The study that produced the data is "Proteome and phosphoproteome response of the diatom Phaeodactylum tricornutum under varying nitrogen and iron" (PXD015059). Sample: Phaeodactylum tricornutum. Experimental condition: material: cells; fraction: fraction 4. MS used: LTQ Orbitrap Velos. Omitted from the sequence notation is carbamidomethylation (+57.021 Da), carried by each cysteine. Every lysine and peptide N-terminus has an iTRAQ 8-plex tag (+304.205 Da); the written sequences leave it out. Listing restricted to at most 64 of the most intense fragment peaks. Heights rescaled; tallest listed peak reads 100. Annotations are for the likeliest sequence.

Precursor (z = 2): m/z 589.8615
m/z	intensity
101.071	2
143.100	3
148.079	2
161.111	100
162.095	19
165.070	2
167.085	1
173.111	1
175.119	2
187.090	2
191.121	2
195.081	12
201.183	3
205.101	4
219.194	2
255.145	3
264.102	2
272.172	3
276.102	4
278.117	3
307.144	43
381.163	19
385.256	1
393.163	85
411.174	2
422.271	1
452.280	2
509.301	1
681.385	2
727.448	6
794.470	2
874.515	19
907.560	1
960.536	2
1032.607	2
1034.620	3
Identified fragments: no assignments
Likeliest peptide: no peptide assigned
Measured neutral mass: 1177.708 Da